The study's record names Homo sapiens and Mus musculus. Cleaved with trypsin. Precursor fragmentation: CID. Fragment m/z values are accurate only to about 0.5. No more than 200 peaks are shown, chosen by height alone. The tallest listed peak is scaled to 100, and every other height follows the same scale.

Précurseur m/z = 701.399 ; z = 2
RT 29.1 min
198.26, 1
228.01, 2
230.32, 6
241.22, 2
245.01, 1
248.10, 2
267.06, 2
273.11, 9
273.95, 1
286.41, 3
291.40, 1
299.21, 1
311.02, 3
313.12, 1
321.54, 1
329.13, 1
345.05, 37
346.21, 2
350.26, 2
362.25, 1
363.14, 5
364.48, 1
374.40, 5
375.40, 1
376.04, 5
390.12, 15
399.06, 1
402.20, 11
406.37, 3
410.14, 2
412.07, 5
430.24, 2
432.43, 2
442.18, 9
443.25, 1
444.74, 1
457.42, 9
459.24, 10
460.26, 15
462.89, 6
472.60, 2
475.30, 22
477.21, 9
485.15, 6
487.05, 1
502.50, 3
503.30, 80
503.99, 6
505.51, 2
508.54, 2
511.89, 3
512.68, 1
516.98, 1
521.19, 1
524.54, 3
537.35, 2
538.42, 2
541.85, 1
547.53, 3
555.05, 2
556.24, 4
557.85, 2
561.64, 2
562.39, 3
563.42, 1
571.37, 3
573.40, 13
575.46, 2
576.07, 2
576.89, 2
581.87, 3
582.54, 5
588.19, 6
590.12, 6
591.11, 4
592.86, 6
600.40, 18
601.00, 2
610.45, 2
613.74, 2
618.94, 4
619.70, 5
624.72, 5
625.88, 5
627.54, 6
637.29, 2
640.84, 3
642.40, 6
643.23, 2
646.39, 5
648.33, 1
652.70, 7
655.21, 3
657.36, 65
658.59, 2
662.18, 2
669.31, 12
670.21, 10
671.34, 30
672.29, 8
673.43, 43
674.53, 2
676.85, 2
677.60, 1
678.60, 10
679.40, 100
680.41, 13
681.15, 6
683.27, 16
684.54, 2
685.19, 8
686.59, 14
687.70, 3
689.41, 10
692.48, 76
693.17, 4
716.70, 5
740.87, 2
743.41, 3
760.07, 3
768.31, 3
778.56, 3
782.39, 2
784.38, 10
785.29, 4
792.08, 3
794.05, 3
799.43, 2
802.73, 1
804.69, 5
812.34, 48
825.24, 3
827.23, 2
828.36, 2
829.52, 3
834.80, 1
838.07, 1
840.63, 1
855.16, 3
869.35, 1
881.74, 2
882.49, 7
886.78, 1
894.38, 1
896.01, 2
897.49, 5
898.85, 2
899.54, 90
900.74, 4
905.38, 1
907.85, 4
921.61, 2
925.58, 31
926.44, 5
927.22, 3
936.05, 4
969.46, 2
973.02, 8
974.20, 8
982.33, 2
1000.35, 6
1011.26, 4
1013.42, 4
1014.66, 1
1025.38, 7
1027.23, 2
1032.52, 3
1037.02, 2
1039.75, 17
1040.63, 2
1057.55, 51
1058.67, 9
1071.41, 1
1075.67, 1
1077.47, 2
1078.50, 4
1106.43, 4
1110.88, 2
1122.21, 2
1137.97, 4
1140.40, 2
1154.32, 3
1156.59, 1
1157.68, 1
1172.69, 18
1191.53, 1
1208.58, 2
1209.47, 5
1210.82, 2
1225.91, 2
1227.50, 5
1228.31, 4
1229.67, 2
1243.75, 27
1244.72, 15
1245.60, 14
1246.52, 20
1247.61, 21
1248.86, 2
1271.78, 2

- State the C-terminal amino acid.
  R, that is, arginine.

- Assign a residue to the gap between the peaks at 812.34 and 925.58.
  The peaks are 113.24 apart, matching leucine or isoleucine (L/I) with residue mass 113.08.

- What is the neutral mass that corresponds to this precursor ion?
  1400.783 Da, where the mass equals 2 times (m/z − 1.00728).

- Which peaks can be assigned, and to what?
  363.14 → y3
477.21 → y4
899.54 → y8
1057.55 → y10
345.05 → b1
402.20 → b2
503.30 → b3
600.40 → b4
812.34 → b6
925.58 → b7
1039.75 → b8
459.24 → y4-H2O
460.26 → y4-NH3
573.40 → y5-NH3
475.30 → a3
784.38 → y7-H2O or a6
692.48 → precursor-H2O++
900.74 → y8 isotope
926.44 → b7 isotope
1040.63 → b8 isotope
1058.67 → y10 isotope

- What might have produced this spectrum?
  (tmt)-DGTPVIINTSR
ID confidence: 0.99

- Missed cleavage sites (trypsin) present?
  No site was missed.